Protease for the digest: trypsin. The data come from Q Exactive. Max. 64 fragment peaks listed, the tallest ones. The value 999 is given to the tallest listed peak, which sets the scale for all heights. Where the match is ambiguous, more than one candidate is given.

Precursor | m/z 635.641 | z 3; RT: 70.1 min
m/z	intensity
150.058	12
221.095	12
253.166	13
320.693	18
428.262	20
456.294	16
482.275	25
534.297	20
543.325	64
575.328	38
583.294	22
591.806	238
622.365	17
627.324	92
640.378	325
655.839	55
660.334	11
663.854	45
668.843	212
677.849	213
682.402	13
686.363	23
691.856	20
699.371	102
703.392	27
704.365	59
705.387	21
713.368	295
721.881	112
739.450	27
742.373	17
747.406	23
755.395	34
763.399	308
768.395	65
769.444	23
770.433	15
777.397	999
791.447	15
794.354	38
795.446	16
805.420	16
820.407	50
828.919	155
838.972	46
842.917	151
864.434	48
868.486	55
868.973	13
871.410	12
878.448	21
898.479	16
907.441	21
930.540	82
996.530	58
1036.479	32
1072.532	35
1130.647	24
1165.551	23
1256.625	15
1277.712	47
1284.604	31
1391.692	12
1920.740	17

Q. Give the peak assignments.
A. b14++ (777.397), b13++ (713.368), b10++ (591.806), b12++ (677.849), b12-H2O++ (668.843), b15++ (842.917), b11++ (627.324), b14-H2O++ (768.395), b13-H2O++ (704.365), b4+ (482.275), b10-NH3++ (583.294), b9++ (534.297), b7-NH3+ (791.447), b2-NH3+ (253.166), y2+ (221.095), y1+ (150.058)

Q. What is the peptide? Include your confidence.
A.
* LRPDRVAMQDATAQMAM (99%)

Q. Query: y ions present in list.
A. y1 and y2.

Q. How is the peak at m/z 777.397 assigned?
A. m/z 777.397 is identified as b14++, representing the first 14 residues (LRPDRVAMQDATAQ), charge 2+.

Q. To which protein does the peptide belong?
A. Aconitate hydratase, mitochondrial (Aco2, Q99KI0), residues 91 to 107.

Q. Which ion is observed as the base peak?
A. That peak, m/z 777.397, is b14++: the first 14 residues (LRPDRVAMQDATAQ), charge 2+.